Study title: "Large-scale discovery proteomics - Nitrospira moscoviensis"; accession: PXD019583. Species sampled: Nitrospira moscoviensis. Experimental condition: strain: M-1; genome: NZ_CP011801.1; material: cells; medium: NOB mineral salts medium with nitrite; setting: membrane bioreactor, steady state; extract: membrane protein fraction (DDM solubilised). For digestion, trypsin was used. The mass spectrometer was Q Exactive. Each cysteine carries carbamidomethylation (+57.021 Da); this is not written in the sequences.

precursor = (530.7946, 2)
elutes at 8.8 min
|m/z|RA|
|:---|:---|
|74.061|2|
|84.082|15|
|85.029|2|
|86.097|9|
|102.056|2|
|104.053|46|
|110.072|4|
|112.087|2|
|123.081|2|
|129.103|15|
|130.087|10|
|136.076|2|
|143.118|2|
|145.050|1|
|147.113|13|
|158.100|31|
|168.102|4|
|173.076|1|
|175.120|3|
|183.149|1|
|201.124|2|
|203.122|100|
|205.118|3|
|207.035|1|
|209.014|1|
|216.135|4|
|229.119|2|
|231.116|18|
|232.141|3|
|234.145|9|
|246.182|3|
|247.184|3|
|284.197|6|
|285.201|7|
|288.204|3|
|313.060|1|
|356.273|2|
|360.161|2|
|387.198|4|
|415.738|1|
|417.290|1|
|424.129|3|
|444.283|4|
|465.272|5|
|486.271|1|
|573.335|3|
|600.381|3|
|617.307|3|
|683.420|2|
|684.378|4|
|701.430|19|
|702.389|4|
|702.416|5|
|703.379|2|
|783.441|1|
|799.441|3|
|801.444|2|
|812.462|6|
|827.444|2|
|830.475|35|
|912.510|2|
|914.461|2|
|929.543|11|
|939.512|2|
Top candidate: MVETRPLSK
Estimated probability: 0.99
Modified residues: none
Calculated mass: 1059.5747 Da
Precursor mass error: -0.0 ppm
Intensity explained: 74%
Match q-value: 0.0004
Precursor neutral mass: 1059.575 Da
Stretches of unproven order: P6-L7
Marked peaks:
- imm T, 74.061
- imm K-NH3, 84.082
- imm L/I, 86.097
- imm E, 102.056
- imm M, 104.053
- imm R-NH3, 112.087
- y1-H2O, 129.103
- y1-NH3, 130.087
- y1, 147.113
- internal LS, 201.124
- a2, 203.122
- y2-H2O, 216.135
- internal VE, 229.119
- b2, 231.116
- y2, 234.145
- b3, 360.161
- internal ETR, 387.198
- y7++, 415.738
- y4, 444.283
- y8++, 465.272
- y5, 600.381
- b5, 617.307
- y6-H2O, 683.420
- y6, 701.430
- y7-H2O, 812.462
- b7, 827.444
- y7, 830.475
- y8-NH3, 912.510
- y8, 929.543